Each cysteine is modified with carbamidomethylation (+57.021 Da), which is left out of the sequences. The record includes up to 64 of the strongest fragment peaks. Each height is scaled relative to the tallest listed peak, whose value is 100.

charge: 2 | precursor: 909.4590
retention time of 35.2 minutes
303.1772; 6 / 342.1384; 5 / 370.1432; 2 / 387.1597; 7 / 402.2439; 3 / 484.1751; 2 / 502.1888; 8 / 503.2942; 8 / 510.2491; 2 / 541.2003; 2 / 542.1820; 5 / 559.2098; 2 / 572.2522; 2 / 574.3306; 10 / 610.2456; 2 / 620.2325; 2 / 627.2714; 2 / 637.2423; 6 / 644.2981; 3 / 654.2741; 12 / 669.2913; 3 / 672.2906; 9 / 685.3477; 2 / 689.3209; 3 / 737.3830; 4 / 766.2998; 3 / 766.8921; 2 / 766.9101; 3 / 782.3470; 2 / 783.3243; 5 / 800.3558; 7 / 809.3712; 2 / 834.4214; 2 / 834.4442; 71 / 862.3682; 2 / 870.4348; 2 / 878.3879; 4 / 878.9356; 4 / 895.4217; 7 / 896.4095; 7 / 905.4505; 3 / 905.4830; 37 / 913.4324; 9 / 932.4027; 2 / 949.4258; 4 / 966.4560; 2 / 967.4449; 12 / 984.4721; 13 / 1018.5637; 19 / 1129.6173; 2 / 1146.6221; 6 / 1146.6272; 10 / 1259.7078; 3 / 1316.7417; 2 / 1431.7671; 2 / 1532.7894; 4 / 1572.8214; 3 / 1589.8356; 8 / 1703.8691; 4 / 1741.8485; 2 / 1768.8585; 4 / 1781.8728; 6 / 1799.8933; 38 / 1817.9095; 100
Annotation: 303.1772 [y2], 402.2439 [y3], 503.2942 [y4], 574.3306 [y5], 737.3830 [y6], 834.4442 [y7], 905.4830 [y8], 1018.5637 [y9], 1146.6272 [y10], 1259.7078 [y11], 1316.7417 [y12], 1431.7671 [y13], 1532.7894 [y14], 766.9101 [y14^2+], 1589.8356 [y15], 1703.8691 [y16], 387.1597 [b4], 502.1888 [b5], 559.2098 [b6], 672.2906 [b7], 800.3558 [b8], 913.4324 [b9], 984.4721 [b10], 1129.6173 [y10-NH3], 1572.8214 [y15-NH3], 484.1751 [b5-H2O], 541.2003 [b6-H2O], 542.1820 [b6-NH3], 654.2741 [b7-H2O], 782.3470 [b8-H2O], 783.3243 [b8-NH3], 895.4217 [b9-H2O], 896.4095 [b9-NH3], 966.4560 [b10-H2O], 967.4449 [b10-NH3], 644.2981 [a7], 1817.9095 [precursor]
Best match: NNGTN[+0.9840]GLQLAPYATVQR
ID confidence: near certain
Could also be: none found
PTMs: deamidation on N5
Molecular formula: C77H124N24O27
Monoisotopic mass: 1816.9068 Da
Error: -1.8 ppm
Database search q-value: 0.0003
Species: Caulobacter vibrioides
Neutral mass: 1816.903 Da
Residues the ladder does not order: Q16-R17

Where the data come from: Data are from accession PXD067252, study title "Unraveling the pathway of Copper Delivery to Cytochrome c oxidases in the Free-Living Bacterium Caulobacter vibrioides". Organism of origin: Caulobacter vibrioides NA1000. Recorded for this sample: strain: NA1000; material: whole cells. Protein cleavage by trypsin. The experiment used timsTOF Pro as its mass spectrometer.